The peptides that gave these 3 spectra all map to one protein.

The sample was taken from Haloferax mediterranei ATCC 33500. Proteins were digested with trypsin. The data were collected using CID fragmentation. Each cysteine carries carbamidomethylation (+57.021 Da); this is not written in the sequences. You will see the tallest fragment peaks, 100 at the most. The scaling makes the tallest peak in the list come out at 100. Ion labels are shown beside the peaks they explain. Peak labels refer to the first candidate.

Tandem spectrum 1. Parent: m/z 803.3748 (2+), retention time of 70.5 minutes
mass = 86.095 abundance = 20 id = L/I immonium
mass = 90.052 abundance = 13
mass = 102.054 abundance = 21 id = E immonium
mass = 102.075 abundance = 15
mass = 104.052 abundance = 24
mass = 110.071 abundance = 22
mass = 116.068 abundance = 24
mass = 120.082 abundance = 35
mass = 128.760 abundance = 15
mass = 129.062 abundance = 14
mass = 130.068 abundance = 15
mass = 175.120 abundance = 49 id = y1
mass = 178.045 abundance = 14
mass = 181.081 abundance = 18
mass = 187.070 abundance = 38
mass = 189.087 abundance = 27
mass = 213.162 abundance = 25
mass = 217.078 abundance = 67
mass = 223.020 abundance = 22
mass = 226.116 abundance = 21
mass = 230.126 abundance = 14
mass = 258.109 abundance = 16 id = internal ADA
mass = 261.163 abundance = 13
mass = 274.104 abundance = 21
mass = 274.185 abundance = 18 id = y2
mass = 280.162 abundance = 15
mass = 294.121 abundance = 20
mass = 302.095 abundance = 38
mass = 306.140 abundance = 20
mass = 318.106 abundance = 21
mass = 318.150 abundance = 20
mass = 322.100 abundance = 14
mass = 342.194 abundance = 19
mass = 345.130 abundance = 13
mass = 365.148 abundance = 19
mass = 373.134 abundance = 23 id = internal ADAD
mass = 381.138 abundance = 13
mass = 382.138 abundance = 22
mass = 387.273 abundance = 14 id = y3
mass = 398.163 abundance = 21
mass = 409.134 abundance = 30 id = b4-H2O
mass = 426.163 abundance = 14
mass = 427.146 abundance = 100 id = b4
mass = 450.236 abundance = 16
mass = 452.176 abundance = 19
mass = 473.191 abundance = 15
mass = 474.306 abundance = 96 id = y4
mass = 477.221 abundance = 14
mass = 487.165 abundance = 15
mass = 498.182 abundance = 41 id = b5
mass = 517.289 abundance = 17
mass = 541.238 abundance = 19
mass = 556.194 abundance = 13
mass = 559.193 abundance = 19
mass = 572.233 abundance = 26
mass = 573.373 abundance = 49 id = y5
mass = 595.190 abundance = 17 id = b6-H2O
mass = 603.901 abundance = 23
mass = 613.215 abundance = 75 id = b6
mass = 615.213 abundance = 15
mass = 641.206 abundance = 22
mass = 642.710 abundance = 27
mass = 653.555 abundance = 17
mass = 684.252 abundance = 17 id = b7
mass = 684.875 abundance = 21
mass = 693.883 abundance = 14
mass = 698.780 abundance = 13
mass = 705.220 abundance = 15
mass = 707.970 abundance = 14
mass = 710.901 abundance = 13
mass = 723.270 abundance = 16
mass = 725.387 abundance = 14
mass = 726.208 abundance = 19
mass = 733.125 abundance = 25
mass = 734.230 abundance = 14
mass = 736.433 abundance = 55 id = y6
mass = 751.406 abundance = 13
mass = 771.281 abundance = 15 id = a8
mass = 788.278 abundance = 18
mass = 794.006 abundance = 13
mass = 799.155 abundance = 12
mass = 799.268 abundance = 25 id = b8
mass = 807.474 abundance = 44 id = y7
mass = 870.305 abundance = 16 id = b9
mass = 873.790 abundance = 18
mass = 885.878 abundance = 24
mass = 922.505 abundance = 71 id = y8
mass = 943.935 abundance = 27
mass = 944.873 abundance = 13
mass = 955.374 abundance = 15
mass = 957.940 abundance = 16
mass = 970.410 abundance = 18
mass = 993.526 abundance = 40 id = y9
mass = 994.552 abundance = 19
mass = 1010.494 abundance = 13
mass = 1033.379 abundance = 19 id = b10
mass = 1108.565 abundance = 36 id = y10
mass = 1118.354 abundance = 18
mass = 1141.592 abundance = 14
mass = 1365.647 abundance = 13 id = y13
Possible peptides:
1. (pyro)-QEADADADAYVSLVR, confident, 99%

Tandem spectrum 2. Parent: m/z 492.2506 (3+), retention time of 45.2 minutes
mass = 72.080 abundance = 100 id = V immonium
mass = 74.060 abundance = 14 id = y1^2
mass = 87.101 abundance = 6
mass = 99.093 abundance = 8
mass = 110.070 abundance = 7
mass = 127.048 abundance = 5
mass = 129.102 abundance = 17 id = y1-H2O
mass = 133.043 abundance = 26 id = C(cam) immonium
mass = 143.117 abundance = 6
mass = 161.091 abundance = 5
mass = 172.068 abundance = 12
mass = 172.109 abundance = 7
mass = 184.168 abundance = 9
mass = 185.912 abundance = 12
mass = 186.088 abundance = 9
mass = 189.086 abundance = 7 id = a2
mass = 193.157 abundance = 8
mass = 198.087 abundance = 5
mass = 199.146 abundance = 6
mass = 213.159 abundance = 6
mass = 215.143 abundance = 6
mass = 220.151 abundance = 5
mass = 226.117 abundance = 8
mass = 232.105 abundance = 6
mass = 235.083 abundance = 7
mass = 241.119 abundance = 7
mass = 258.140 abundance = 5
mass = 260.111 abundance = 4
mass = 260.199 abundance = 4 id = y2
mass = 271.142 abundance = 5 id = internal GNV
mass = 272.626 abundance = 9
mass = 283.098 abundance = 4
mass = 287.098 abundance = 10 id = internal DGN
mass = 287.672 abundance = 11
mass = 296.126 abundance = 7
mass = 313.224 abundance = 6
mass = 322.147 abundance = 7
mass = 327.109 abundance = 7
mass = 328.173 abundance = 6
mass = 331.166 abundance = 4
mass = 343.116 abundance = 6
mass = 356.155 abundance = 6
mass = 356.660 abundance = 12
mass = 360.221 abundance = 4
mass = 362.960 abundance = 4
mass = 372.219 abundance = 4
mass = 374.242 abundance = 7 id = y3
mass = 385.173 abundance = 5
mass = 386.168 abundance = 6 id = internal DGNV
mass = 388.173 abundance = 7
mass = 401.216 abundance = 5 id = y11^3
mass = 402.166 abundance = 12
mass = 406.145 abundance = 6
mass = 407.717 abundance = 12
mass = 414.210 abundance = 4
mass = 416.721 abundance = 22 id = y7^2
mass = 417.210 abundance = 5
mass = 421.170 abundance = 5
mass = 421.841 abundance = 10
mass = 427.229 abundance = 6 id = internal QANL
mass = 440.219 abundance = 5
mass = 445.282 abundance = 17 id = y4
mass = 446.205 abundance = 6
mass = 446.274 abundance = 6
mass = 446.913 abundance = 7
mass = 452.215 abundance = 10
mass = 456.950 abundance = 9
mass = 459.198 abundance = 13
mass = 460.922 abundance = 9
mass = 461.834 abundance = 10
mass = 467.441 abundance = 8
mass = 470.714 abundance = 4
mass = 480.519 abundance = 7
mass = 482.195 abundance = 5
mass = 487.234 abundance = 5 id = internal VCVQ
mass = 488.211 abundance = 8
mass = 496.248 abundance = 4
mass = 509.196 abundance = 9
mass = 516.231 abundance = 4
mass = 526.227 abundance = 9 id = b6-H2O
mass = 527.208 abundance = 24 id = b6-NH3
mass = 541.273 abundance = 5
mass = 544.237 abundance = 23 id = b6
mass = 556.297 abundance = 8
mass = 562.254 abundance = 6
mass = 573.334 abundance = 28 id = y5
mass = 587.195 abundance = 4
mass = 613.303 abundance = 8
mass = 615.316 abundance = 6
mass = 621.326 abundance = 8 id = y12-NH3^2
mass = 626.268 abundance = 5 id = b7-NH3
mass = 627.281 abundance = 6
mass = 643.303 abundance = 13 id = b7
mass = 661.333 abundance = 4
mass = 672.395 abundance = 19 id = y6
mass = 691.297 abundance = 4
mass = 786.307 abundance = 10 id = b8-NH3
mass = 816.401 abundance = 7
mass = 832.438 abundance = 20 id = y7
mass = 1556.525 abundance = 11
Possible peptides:
1. TDGNVGVCVQANLK, confident, 99%

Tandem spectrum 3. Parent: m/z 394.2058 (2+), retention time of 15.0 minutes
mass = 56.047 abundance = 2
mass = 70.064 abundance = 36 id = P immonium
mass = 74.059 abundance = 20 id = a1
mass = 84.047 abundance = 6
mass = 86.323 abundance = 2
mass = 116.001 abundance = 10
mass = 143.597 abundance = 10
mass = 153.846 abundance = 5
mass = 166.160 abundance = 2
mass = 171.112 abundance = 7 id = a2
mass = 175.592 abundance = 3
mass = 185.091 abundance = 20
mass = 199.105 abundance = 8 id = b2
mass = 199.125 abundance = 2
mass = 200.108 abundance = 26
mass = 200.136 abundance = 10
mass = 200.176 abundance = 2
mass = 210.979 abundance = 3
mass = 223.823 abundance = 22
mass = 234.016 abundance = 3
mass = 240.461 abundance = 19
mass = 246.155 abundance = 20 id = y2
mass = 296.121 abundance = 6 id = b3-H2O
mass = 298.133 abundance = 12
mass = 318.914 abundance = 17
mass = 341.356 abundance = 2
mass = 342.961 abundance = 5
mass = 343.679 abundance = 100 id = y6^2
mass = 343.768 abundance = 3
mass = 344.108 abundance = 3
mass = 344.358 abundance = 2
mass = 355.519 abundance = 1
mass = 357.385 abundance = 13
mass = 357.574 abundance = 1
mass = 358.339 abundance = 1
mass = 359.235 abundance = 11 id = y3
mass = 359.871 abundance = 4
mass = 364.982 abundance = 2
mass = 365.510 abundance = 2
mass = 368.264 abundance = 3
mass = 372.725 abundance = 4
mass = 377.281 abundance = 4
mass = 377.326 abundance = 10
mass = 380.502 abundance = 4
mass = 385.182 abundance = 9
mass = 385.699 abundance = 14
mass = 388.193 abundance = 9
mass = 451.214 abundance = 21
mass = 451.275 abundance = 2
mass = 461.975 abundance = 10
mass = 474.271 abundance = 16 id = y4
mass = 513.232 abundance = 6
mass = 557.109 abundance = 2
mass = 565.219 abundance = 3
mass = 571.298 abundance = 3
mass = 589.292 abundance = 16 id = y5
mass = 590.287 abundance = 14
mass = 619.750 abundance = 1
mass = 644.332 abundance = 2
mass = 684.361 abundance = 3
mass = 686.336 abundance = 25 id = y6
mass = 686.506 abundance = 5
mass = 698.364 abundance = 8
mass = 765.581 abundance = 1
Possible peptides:
1. TPDDLAR, fairly confident, 90%

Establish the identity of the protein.
proline dehydrogenase (yusM, I3R3V4).

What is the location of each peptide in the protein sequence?
QEADADADAYVSLVR (45-59), TDGNVGVCVQANLK (128-141), TPDDLAR (143-149).

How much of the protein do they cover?
Covered residues: 36/279 (13%).